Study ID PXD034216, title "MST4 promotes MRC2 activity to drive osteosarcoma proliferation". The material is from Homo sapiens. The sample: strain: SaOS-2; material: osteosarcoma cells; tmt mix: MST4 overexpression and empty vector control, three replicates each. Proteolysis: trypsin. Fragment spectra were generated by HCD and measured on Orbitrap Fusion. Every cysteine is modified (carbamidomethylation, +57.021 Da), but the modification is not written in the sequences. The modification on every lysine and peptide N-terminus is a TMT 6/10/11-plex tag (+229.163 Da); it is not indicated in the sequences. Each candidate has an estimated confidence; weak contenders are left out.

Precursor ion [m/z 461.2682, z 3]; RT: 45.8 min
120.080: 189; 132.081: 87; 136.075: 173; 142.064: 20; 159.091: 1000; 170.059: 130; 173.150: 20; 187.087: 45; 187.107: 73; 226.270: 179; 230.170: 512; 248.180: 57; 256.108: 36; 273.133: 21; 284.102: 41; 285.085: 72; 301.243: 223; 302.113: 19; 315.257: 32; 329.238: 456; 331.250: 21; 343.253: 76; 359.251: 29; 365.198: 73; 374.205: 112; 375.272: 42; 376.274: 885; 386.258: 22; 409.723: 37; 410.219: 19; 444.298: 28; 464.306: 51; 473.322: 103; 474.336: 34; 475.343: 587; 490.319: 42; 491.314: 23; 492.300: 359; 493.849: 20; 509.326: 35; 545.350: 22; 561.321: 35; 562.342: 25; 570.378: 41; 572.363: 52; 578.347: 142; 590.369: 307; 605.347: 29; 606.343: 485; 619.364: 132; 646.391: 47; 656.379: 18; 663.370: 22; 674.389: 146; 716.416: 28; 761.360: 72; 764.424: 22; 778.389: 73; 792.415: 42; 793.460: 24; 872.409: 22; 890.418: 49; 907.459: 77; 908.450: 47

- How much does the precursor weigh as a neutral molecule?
  1380.783 Da = 3 × (m/z − 1.00728).

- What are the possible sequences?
  1. VYNWDVK, probability 0.99

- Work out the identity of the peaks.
  y1 +K at 376.274, y2 +V at 475.343, y3 +D at 590.369, b1 +V at 329.238, b2 +Y at 492.300, b3 +N at 606.343, b4 +W at 792.415, y1-NH3 at 359.251, y3-H2O at 572.363, b5-NH3 at 890.418, a1 at 301.243, a2 at 464.306, a3 at 578.347, a4 at 764.424, int WD at 302.113, imm. Y at 136.075, imm. W at 159.091, whole tag at 230.170

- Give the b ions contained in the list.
  b1, b2, b3 and b4.